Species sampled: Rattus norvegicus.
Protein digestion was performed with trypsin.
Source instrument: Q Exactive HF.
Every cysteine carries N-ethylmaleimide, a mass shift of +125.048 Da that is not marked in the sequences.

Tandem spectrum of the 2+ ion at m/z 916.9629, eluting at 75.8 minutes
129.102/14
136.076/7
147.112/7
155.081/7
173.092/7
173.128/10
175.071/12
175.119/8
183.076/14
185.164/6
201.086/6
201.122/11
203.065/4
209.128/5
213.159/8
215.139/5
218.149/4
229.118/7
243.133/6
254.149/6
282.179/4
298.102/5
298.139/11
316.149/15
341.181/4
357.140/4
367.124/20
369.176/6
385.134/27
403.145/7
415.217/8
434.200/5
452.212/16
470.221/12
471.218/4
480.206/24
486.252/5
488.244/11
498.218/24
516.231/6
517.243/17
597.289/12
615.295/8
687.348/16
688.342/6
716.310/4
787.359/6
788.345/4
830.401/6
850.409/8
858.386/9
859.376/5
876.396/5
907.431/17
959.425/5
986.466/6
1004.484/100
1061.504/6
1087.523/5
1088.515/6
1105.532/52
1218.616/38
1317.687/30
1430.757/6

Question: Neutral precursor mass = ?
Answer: The neutral mass is 1831.911 Da, from (m/z − 1.00728) × 2.

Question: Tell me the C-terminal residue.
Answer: Lysine [K].

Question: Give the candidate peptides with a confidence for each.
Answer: {"EAN[Deamidated]SIVITPGYGLCAAK": "secure, 99%"}

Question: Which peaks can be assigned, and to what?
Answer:
129.102	y1-H2O
136.076	Y immonium
147.112	y1
155.081	internal PG
173.092	a2
175.071	internal N[Deamidated]S-CO
183.076	b2-H2O
185.164	internal IV-CO
201.086	b2
201.122	y2-NH3
203.065	internal N[Deamidated]S
213.159	internal IV
215.139	internal IT
218.149	y2
298.102	b3-H2O
298.139	internal N[Deamidated]SI-H2O
316.149	internal N[Deamidated]SI
385.134	b4-H2O
403.145	b4
415.217	internal N[Deamidated]SIV
498.218	b5-H2O
516.231	b5
517.243	y4
597.289	b6-H2O
615.295	b6
687.348	y6
716.310	internal PGYGLC
850.409	y7
907.431	y8
1004.484	y9
1087.523	y10-H2O
1105.532	y10
1218.616	y11
1317.687	y12
1430.757	y13